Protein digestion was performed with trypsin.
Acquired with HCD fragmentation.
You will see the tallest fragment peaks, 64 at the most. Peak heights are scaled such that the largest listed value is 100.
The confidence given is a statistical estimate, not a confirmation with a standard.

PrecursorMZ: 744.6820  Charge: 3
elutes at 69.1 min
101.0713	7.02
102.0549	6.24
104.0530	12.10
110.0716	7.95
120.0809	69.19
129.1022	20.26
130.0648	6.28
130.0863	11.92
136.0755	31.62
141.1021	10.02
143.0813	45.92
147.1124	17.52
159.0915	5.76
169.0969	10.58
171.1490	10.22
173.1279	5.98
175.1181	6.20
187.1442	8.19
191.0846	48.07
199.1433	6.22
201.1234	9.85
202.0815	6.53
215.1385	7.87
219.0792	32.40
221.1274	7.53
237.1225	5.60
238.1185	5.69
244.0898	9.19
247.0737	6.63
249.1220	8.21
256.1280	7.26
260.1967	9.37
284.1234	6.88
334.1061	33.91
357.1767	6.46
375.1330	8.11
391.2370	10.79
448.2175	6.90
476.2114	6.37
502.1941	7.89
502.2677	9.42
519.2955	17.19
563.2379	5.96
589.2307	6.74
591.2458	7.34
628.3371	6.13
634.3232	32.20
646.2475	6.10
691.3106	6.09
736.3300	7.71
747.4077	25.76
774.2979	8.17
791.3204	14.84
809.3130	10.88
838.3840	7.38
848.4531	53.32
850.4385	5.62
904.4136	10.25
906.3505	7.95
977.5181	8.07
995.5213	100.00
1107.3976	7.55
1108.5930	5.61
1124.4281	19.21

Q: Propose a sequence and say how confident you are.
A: {"SMDPASGYSNNIFTIDQMLK": 0.99}

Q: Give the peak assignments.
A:
- Q immonium, 101.0713
- M immonium, 104.0530
- F immonium, 120.0809
- y1-18, 129.1022
- y1-17, 130.0863
- Y immonium, 136.0755
- internal PA-28, 141.1021
- y1, 147.1124
- internal PA, 169.0969
- internal TI-28, 187.1442
- a2, 191.0846
- internal SN, 202.0815
- internal TI, 215.1385
- b2, 219.0792
- internal FT-28, 221.1274
- internal PAS-18, 238.1185
- internal MD, 247.0737
- internal FT, 249.1220
- internal PAS, 256.1280
- y2, 260.1967
- internal DPA, 284.1234
- b3, 334.1061
- internal IDQ, 357.1767
- internal DQM, 375.1330
- y3, 391.2370
- internal PASGY, 476.2114
- b5, 502.1941
- y4-17, 502.2677
- y4, 519.2955
- b6, 589.2307
- y5, 634.3232
- b7, 646.2475
- y6, 747.4077
- b8, 809.3130
- y7, 848.4531
- y8-18, 977.5181
- y8, 995.5213
- b11-17, 1107.3976
- b11, 1124.4281

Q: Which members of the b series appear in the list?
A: b2, b3, b5, b6, b7, b8 and b11.